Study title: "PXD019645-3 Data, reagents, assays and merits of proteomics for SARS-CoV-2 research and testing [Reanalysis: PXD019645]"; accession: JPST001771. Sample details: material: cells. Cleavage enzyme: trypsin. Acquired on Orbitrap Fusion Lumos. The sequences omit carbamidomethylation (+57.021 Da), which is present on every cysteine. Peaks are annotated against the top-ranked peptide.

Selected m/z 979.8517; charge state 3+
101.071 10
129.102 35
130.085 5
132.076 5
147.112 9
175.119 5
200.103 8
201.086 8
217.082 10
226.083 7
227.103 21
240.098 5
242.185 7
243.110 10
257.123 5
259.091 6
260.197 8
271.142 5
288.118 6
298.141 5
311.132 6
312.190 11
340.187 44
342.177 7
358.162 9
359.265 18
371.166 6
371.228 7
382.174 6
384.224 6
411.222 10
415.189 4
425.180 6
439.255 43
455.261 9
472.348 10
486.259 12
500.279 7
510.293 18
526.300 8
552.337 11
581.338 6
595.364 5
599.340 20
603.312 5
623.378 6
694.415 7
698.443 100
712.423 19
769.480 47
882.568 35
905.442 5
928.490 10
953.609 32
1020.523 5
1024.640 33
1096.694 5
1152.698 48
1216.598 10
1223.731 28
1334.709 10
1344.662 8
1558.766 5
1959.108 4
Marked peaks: y1 +K at 147.112, y2 +I at 260.197, y3 +V at 359.265, y4 +I at 472.348, y6 +PE at 698.443, y7 +A at 769.480, y8 +L at 882.568, y9 +A at 953.609, y10 +A at 1024.640, y12 +GA at 1152.698, y13 +A at 1223.731, b2 +IK at 242.185, b3 +E at 371.228, b5 +EV at 599.340, b6 +L at 712.423, b8 +SE at 928.490, b12 at 1344.662, y1-18 at 129.102, y1-17 at 130.085, b6-18 at 694.415, int QA at 200.103, int EA at 201.086, int SE at 217.082, int PE at 227.103, int NQ at 243.110, int QQ at 257.123, int EE at 259.091, int AGAA at 271.142, int SEA at 288.118, int APE at 298.141, int PEI at 340.187, int EEV at 358.162, int NQQ at 371.166, int LAPE at 411.222, int PEIV at 439.255, int KEEV at 486.259, int PEIVI at 552.337, immonium Q at 101.071
Putative peptide: IKEEVLSESEAENQQAGAAALAPEIVIK (99%)
Modified residues: none
Formula: C127H213N33O46
Monoisotopic mass: 2936.5342 Da
Bonds covered: 17 of 27